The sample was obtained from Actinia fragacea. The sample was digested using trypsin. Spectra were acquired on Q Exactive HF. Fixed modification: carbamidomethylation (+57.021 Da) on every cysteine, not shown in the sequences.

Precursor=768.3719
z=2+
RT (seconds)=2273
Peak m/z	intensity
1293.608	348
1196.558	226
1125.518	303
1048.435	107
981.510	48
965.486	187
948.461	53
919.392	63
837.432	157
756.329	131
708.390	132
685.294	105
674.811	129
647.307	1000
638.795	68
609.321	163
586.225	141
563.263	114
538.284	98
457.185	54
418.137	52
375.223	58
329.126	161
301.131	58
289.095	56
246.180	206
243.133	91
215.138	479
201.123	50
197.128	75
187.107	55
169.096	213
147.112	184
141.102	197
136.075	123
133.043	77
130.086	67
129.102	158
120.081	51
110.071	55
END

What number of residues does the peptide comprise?
Its length is 13 residues.

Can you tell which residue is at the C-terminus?
That is lysine (K).

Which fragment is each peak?
129.102 = y1-H2O, 130.086 = y1-NH3, 133.043 = immonium C(cam), 136.075 = immonium Y, 141.102 = internal PA-CO, 147.112 = y1, 169.096 = internal PA, 215.138 = a2, 243.133 = b2, 246.180 = y2, 289.095 = internal CQ, 329.126 = internal PAC, 375.223 = y3, 418.137 = internal CQE, 457.185 = internal PACQ, 538.284 = y4, 563.263 = y9^2, 586.225 = internal PACQE, 609.321 = y5, 638.795 = y11-NH3^2, 647.307 = y11^2, 685.294 = internal PACQEV, 708.390 = y6, 837.432 = y7, 948.461 = y8-NH3, 965.486 = y8, 1125.518 = y9, 1196.558 = y10, 1293.608 = y11

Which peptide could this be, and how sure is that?
EIPACQEVAYEVK (prob. 99%)

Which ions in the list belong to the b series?
b2.

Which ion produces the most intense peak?
At m/z 647.307 the ion is y11^2, which denotes the last 11 residues (PACQEVAYEVK), charge 2+.

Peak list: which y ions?
y1, y2, y3, y4, y5, y6, y7, y8, y9, y10 and y11.